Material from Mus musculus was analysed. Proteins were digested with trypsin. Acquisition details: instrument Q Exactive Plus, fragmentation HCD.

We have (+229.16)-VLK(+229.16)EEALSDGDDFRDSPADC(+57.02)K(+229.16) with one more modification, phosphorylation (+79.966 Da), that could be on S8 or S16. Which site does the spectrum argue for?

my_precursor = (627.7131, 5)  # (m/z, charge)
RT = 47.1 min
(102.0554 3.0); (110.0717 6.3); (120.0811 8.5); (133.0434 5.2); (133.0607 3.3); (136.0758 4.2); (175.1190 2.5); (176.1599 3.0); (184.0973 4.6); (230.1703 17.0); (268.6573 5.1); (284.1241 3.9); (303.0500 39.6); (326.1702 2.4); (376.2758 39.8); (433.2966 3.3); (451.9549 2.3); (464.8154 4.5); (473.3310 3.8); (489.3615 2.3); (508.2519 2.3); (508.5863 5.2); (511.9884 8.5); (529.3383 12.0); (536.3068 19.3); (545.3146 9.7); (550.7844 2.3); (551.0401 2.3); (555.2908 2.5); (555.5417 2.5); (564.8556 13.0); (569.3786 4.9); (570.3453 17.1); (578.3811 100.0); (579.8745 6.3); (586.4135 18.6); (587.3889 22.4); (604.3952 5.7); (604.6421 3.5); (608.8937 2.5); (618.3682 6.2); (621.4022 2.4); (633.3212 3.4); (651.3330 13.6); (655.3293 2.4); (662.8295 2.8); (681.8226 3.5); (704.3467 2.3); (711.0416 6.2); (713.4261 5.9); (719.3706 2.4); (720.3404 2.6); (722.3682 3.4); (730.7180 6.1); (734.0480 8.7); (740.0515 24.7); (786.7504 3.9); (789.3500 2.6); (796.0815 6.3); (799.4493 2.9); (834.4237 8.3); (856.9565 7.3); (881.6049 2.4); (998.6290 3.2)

Evidence: y9++ at 662.8295 and y10++ at 720.3404. Fits S8. Does not fit S16. The modification is on S8: (+229.16)-VLK(+229.16)EEALS(+79.97)DGDDFRDSPADC(+57.02)K(+229.16).

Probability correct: 99%
Assigned peaks: 376.28 y1; 536.31 y2; 268.66 y2++; 651.33 y3; 326.17 y3++; 722.37 y4; 662.83 y9++; 720.34 y10++; 464.82 b4++; 529.34 b5++; 564.86 b6++; 621.40 b7++; 633.32 y3-H2O; 713.43 b9-H3PO4++; 799.45 b11-H3PO4++; 856.96 b12-H3PO4++; 284.12 int PAD; 102.06 imm(E); 120.08 imm(F); 133.04 imm(C(cam)); 230.17 intact tag